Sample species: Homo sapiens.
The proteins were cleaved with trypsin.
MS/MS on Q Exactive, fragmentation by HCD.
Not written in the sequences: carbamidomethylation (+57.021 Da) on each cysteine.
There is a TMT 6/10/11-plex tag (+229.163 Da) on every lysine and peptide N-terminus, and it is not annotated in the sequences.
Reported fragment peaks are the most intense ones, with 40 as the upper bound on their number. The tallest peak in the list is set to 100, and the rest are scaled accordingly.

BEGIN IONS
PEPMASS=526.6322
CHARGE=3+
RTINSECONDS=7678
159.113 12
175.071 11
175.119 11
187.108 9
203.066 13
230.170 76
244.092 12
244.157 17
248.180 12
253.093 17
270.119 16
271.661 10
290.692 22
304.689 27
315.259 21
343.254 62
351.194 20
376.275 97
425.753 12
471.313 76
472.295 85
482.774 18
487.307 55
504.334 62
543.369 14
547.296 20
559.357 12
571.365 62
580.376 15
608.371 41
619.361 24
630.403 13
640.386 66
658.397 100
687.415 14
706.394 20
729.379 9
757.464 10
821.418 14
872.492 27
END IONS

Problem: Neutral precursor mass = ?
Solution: 1576.875 Da, where the mass equals 3 times (m/z − 1.00728).

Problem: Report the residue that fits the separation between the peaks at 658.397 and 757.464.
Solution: That is a gap of 99.067, so it matches valine (V) (residue mass 99.068).

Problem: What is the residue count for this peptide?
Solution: 10 residues.

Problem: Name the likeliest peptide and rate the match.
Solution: LEVSVDSDQK (99%)

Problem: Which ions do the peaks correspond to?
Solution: 376.275 [y1 +K] | 504.334 [y2 +Q] | 619.361 [y3 +D] | 706.394 [y4 +S] | 821.418 [y5 +D] | 343.254 [b1 +L] | 472.295 [b2 +E] | 571.365 [b3 +V] | 658.397 [b4 +S] | 757.464 [b5 +V] | 872.492 [b6 +D] | 487.307 [y2-NH3] | 244.157 [y2-NH3++] | 640.386 [b4-H2O] | 315.259 [a1] | 543.369 [a3] | 630.403 [a4] | 159.113 [internal VS-CO] | 175.071 [internal DS-CO] | 187.108 [internal VS] | 203.066 [internal DS] | 244.092 [internal DQ] | 230.170 [cleaved tag]

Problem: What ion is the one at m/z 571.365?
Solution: m/z 571.365 is assigned as b3, that is, the first 3 residues (LEV), charge 1+.

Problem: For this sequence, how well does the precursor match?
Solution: Compared with the calculated m/z (526.6311), the error amounts to +2.1 ppm.

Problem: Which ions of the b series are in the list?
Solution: b1, b2, b3, b4, b5 and b6.